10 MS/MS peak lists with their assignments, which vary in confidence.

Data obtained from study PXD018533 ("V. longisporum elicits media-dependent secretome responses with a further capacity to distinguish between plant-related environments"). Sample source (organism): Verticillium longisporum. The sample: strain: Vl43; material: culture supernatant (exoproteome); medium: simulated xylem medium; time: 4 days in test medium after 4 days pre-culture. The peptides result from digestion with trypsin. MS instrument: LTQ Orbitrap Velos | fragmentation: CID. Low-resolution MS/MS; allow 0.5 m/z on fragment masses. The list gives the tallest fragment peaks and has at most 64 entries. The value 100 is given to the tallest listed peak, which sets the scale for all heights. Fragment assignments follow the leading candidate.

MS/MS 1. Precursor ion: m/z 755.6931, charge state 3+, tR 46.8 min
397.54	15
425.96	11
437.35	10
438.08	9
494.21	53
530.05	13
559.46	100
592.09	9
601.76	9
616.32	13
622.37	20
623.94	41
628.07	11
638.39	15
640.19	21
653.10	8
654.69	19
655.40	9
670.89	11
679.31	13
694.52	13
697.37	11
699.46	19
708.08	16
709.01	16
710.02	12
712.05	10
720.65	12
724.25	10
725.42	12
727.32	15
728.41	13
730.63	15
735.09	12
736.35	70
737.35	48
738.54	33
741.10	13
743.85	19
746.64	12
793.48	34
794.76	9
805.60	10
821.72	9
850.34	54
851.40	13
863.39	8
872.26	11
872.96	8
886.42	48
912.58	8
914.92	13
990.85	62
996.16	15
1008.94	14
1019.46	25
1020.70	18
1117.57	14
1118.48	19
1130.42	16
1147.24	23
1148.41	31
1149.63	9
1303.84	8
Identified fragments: y13 2+ = 559.46, y8 = 736.35, y21 2+ = 990.85, y10 = 850.34, y4 = 494.21, b19 2+ = 886.42, y14 2+ = 623.94, y9 = 793.48, b10 = 1148.41, b9 = 1019.46, y6 = 622.37, b13-H2O 2+ = 699.46, b10-H2O = 1130.42, b6-H2O = 638.39, y13 = 1117.57, y10 iso1 = 851.40, b20 2+ = 914.92, y7 = 679.31, b8 = 872.26, y15 2+ = 697.37, y17 2+ = 805.60, y3 = 437.35
Possible sequences: {"VWPGSETDFQ[+0.9840]PGLGGGGGAGYVR": "98%"}
Theoretical neutral mass: 2264.0498 Da | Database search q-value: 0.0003 | Measured neutral mass: 2264.057 Da

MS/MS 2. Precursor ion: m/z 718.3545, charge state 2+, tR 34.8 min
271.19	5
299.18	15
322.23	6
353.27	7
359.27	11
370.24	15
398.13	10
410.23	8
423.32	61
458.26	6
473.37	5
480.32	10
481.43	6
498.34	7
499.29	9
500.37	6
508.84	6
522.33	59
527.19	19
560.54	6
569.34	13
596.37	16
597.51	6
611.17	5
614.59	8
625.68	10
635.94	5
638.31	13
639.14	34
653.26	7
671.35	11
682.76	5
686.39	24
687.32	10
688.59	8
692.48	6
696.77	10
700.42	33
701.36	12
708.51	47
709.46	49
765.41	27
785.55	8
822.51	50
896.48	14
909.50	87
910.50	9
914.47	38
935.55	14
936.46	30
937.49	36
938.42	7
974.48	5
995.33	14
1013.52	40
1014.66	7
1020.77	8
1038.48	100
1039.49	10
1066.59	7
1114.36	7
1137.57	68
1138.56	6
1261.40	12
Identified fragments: y9 = 1038.48, y8 = 909.50, y10 = 1137.57, y3 = 423.32, y4 = 522.33, y7 = 822.51, precursor-H2O 2+ = 709.46, y5 = 708.51, b11 = 1013.52, b10 = 914.47, y6 = 765.41, b6 = 527.19, b7-H2O = 596.37, b4 = 299.18, a5 = 370.24, b10-H2O = 896.48, y10 2+ = 569.34, b8 = 671.35, b5 = 398.13, y9 iso1 = 1039.49, a6 = 499.29, y8 iso1 = 910.50, b8-H2O = 653.26, b11 iso1 = 1014.66, b7-H2O iso1 = 597.51, y2 = 322.23, y10 iso1 = 1138.56, a4 = 271.19
Possible sequences: {"AGGIVESGGWVTM[+15.9949]R": "99%"}
Theoretical neutral mass: 1434.6925 Da | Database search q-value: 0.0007 | Taxon: Verticillium longisporum | Measured neutral mass: 1434.694 Da

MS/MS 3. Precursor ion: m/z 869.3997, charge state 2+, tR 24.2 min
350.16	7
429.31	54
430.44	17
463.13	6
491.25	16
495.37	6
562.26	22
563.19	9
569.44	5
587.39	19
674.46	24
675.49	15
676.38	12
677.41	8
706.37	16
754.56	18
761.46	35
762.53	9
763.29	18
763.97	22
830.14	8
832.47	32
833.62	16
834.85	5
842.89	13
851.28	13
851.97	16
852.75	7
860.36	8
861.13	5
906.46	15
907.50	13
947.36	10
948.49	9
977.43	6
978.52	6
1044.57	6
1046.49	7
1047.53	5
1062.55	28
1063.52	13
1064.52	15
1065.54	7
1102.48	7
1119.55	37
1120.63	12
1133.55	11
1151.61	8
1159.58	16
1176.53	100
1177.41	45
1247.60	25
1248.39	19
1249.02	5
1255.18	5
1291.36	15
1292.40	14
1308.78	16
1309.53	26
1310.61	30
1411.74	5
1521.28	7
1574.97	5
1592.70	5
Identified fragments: y13 = 1176.53, y4 = 429.31, y13 iso1 = 1177.41, y12 = 1119.55, y8 = 761.46, y9 = 832.47, y11 = 1062.55, b14 = 1309.53, y14 = 1247.60, y7 = 674.46, b5 = 562.26, y6 = 587.39, y16-H2O 2+ = 754.56, y16 2+ or a8 = 763.29, y4 iso1 = 430.44, b4 = 491.25, y9 iso1 = 833.62, y13-NH3 = 1159.58, b11 = 1064.52, b9 = 906.46, y11 iso1 = 1063.52, b7 = 676.38, y12 iso1 = 1120.63, b12-H2O = 1133.55, y10 = 947.36, b5 iso1 = 563.19, y8 iso1 = 762.53, precursor-H2O 2+ = 860.36, b12 = 1151.61, y12-NH3 = 1102.48, b11-H2O = 1046.49, b11 iso1 = 1065.54, y11-H2O = 1044.57, b10 = 977.43, y6-H2O = 569.44
Possible sequences: {"IVDYAGGN[+0.9840]DASSGTPNAK": "95%"}
Theoretical neutral mass: 1736.7853 Da | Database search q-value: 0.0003 | Measured neutral mass: 1736.785 Da

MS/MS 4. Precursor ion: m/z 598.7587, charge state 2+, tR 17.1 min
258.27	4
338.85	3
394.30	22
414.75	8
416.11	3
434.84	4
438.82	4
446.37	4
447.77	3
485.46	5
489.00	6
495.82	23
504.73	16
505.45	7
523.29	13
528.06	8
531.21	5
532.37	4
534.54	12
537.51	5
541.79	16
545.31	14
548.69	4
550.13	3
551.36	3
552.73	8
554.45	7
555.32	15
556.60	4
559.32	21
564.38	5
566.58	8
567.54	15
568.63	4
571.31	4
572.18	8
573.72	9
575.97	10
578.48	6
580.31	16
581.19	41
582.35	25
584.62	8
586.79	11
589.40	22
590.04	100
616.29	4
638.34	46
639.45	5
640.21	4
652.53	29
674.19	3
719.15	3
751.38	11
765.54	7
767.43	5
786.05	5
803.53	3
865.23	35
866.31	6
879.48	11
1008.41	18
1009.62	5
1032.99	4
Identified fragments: precursor-H2O 2+ = 590.04, y5 = 638.34, y7 = 865.23, y3 = 394.30, b5 = 559.32, y8 = 1008.41, y8 2+ = 504.73, y9 2+ = 555.32, y4 = 523.29, y6 = 751.38, y7 iso1 = 866.31, y5 iso1 = 639.45, b4 = 446.37, b7 = 803.53
Possible sequences: {"STE[+14.0157]NIDESC[+57.0215]K": "85%"}
Theoretical neutral mass: 1195.5027 Da | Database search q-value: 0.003 | Taxon: Verticillium longisporum | Measured neutral mass: 1195.503 Da

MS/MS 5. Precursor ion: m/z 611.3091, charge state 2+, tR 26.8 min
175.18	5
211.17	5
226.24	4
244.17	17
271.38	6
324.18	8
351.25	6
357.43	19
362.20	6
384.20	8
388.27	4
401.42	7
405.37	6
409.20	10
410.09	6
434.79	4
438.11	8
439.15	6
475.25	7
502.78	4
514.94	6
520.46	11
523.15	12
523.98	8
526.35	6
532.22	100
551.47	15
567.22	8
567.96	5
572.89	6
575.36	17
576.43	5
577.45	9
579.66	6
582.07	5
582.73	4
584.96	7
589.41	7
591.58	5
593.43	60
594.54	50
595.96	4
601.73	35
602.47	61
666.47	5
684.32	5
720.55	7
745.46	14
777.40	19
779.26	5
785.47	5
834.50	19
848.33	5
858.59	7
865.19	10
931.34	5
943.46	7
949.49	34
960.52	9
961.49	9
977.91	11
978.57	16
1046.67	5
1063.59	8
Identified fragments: y10 2+ = 532.22, precursor-H2O 2+ = 602.47, y9 = 949.49, y8 = 834.50, y7 = 777.40, y3 = 357.43, y2 = 244.17, b10 = 978.57, y4 = 520.46, b9 = 865.19, b10-H2O = 960.52, y10 = 1063.59, y6 = 720.55, y9 2+ = 475.25, b8-H2O = 684.32, b9-NH3 = 848.33, y11 2+ = 567.96, b4 = 388.27, y2-H2O = 226.24
Possible sequences: {"SANN[+0.9840]GGTVYLPK": "99%"}
Theoretical neutral mass: 1220.6037 Da | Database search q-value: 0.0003 | Measured neutral mass: 1220.604 Da

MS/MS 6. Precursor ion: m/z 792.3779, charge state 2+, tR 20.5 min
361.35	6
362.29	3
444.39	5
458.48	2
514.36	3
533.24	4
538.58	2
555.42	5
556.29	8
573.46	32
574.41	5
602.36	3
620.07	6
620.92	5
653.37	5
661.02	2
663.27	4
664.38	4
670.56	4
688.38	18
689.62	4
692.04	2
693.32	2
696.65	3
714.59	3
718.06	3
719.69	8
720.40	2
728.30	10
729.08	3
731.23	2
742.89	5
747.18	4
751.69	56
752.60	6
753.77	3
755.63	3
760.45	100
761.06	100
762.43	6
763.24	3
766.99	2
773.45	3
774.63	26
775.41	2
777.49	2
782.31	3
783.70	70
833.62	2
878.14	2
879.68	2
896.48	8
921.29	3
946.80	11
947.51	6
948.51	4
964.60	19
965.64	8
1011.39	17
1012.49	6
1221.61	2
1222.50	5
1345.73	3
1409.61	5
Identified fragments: precursor-H2O 2+ = 783.70, y4 = 573.46, y7 = 964.60, y5 = 688.38, b8 = 1011.39, y11 2+ = 728.30, y11-H2O 2+ or y11-NH3 2+ = 719.69, y4-NH3 = 556.29, y7 iso1 = 965.64, b7 = 896.48, b8 iso1 = 1012.49, y7-NH3 = 947.51, y4 iso1 = 574.41, b11 = 1409.61, y4-H2O = 555.42, y3 = 444.39, y10 2+ = 664.38, y7-NH3 iso1 = 948.51, b5-H2O = 602.36, b7-H2O = 878.14
Possible sequences: {"KQM[+15.9949]TDFEN[+0.9840]ELRR": "99%"}
Theoretical neutral mass: 1582.7410 Da | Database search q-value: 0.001 | Measured neutral mass: 1582.741 Da

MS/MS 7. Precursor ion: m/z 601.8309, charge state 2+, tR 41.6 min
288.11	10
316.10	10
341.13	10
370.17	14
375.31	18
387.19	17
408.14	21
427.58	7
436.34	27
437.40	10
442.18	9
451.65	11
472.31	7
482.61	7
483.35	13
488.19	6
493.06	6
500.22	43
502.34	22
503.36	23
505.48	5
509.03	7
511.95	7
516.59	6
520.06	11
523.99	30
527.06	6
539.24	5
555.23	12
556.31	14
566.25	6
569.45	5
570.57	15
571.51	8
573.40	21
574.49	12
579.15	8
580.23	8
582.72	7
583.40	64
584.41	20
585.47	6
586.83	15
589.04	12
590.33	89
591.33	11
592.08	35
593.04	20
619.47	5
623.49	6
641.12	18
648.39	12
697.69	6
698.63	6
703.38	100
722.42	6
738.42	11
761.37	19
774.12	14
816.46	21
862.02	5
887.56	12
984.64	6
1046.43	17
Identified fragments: y6 = 703.38, y5 = 590.33, b4 = 500.22, y4 = 503.36, y7 = 816.46, y3 = 375.31, b3 = 387.19, y8 = 887.56, y5 iso1 = 591.33, a2 or y2 = 288.11, b2 = 316.10, a4 = 472.31, y9 = 984.64
Possible sequences: {"W[+31.9898]PALISQSLR": "90%"}
Theoretical neutral mass: 1201.6455 Da | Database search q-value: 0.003 | Measured neutral mass: 1201.647 Da

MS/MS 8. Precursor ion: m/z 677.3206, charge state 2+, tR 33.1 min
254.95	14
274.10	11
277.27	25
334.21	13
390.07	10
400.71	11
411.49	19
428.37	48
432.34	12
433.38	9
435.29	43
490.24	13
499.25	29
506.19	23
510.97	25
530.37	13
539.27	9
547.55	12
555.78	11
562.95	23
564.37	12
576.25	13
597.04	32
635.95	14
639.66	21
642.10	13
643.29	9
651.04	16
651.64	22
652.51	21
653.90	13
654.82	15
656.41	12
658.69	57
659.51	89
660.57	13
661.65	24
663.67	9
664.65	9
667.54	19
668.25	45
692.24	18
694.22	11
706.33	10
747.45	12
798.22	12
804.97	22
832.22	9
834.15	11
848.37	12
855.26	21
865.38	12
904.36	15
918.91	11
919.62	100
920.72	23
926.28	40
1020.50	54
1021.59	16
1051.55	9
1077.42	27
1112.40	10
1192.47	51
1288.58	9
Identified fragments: b8 = 919.62, b9 = 1020.50, b11 = 1192.47, b3 = 428.37, precursor-H2O 2+ = 668.25, y4 = 435.29, y9 = 926.28, b11 2+ = 597.04, b4 = 499.25, b10 = 1077.42, y2 = 277.27, b8 iso1 = 920.72, y5 = 506.19, y8 = 855.26, b9 iso1 = 1021.59, y3 = 334.21, b7 = 848.37, y7 = 798.22, y10 = 1112.40, b5-NH3 = 539.27
Possible sequences: {"KIWAGEYATGDE[+14.0157]": "90%"}
Theoretical neutral mass: 1352.6248 Da | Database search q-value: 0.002 | Measured neutral mass: 1352.627 Da

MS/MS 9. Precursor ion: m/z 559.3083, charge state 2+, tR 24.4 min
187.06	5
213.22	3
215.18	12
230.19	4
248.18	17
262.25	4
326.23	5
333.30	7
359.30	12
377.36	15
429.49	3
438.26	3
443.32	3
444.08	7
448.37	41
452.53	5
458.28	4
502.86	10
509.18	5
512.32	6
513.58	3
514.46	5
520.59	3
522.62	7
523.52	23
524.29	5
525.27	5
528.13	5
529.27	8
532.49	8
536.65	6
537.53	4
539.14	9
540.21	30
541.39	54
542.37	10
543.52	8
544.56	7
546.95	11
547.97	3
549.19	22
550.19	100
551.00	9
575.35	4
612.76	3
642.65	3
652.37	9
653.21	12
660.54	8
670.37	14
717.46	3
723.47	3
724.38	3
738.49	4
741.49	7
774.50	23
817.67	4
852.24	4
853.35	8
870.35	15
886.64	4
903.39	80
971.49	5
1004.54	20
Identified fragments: precursor-H2O 2+ = 550.19, y8 = 903.39, y4 = 448.37, b5-NH3 = 540.21, y7 = 774.50, y9 = 1004.54, y2 = 248.18, b8 = 870.35, y3 = 377.36, b6 = 670.37, b2 = 215.18, y3-H2O = 359.30, y9 2+ = 502.86, b6-H2O = 652.37, y6 = 660.54, b7 = 741.49, b3-H2O = 326.23, b9 = 971.49, a2 = 187.06, b4 = 458.28, y2-H2O = 230.19, b7-NH3 = 724.38, b7-H2O = 723.47
Possible sequences: {"ITQ[+0.9840]NVIAETK": "98%"}
Theoretical neutral mass: 1116.6027 Da | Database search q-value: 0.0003 | Measured neutral mass: 1116.602 Da

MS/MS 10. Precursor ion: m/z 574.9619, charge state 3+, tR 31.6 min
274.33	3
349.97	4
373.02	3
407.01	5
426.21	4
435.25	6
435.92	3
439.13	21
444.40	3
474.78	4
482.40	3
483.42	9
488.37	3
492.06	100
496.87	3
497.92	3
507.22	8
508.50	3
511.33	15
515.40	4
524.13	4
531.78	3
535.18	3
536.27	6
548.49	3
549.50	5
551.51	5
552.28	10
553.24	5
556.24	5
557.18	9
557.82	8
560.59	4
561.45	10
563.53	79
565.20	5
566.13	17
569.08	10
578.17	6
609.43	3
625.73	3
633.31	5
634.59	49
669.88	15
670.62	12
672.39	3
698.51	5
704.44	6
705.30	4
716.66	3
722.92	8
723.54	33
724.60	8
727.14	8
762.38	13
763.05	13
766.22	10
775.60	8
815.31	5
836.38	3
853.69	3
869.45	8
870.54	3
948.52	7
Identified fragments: y8 2+ = 492.06, y11 2+ = 634.59, b5-NH3 = 439.13, y12 2+ = 669.88, y14 2+ = 762.38, b6-NH3 = 552.28, y4 = 561.45, y7 = 869.45, y13 2+ = 727.14, y5 = 698.51, y7 iso1 = 870.54, y2 = 274.33
Possible sequences: {"QAANAIGDIGNHC[+71.0371]IVR": "65%"}
Measured neutral mass: 1721.864 Da